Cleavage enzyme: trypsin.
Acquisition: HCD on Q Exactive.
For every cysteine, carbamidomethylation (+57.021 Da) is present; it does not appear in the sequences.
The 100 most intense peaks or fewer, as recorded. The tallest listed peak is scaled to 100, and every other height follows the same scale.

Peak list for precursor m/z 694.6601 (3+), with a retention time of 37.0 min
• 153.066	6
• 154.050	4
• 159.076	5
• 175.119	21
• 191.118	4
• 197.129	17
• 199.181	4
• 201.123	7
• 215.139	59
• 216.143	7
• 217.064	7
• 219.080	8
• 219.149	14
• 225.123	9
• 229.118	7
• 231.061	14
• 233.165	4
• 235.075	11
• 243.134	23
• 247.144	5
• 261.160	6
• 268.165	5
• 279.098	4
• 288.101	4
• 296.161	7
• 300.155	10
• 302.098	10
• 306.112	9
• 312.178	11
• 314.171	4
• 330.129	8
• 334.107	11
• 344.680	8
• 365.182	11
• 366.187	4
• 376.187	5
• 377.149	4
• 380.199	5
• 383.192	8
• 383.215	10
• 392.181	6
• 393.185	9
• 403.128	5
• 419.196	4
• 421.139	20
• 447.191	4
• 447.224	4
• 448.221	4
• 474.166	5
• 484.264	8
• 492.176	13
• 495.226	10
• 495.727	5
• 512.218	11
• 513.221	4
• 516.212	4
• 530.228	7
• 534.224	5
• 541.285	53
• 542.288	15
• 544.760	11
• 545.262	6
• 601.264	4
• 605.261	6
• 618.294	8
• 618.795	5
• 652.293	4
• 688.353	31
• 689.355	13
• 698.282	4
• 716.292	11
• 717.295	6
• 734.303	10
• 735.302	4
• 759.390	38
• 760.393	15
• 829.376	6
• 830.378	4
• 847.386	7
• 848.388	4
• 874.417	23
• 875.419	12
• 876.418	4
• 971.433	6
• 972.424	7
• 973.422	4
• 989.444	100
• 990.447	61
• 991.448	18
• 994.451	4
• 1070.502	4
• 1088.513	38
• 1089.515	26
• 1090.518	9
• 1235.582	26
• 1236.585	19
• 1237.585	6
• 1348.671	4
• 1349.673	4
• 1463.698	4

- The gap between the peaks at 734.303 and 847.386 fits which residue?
  The gap comes to 113.083. The residue that fits is leucine or isoleucine (L/I), residue mass 113.084.

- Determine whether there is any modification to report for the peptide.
  Yes. Present: oxidation on M5 and deamidation on N11.

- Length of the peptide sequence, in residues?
  It has 19 residues.

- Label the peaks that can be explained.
  175.12 = y1 +R, 312.18 = y2 +H, 383.22 = y3 +A, 484.26 = y4 +T, 541.29 = y5 +G, 688.35 = y6 +F, 344.68 = y6 2+, 759.39 = y7 +A, 380.20 = y7 2+, 874.42 = y8 +D, 989.44 = y9 +N[+0.9840], 495.23 = y9 2+, 1088.51 = y10 +V, 544.76 = y10 2+, 1235.58 = y11 +F, 618.29 = y11 2+, 1348.67 = y12 +I, 1463.70 = y13 +D, 243.13 = b2 +EL, 314.17 = b3 +A, 734.30 = b7, 847.39 = b8 +I, 994.45 = b9 +F, 971.43 = y9-H2O, 972.42 = y9-NH3, 1070.50 = y10-H2O, 225.12 = b2-H2O, 296.16 = b3-H2O, 383.19 = b4-H2O, 530.23 = b5-H2O, 601.26 = b6-H2O, 716.29 = b7-H2O, 829.38 = b8-H2O, 215.14 = a2, 159.08 = internal AS, 201.12 = internal DI-CO, 217.06 = internal SM[+15.9949]-H2O, 219.08 = internal M[+15.9949]A, 219.15 = internal FV-CO, 229.12 = internal DI, 231.06 = internal N[+0.9840]D, 233.17 = internal IF-CO, 235.08 = internal SM[+15.9949], 247.14 = internal FV, 261.16 = internal IF, 288.10 = internal ASM[+15.9949]-H2O, 300.16 = internal ADI, 302.10 = internal N[+0.9840]DA, 306.11 = internal ASM[+15.9949], 330.13 = internal VN[+0.9840]D, 334.11 = internal M[+15.9949]AD, 376.19 = internal DIF, 377.15 = internal ASM[+15.9949]A, 419.20 = internal LASM[+15.9949], 421.14 = internal SM[+15.9949]AD, 447.19 = internal M[+15.9949]ADI, 447.22 = internal ADIF, 216.14 = a2 isotope, 495.73 = y9 2+ isotope, 542.29 = y5 isotope, 545.26 = y10 2+ isotope, 618.80 = y11 2+ isotope, 689.36 = y6 isotope, 717.30 = b7-H2O isotope, 735.30 = b7 isotope, 760.39 = y7 isotope, 830.38 = b8-H2O isotope, 848.39 = b8 isotope, 875.42 = y8 isotope, 876.42 = y8 2nd isotope, 973.42 = y9-NH3 isotope, 990.45 = y9 isotope, 991.45 = y9 2nd isotope, 1089.52 = y10 isotope, 1090.52 = y10 2nd isotope, 1236.59 = y11 isotope, 1237.59 = y11 2nd isotope, 1349.67 = y12 isotope

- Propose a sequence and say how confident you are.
  ELASM[+15.9949]ADIFVN[+0.9840]DAFGTAHR (prob. 99%)

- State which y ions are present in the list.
  y1, y2, y3, y4, y5, y6, y7, y8, y9, y10, y11, y12 and y13.

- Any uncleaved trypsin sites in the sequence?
  No, none.

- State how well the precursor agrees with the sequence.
  Calculated m/z 694.6581 implies an error of +2.9 ppm.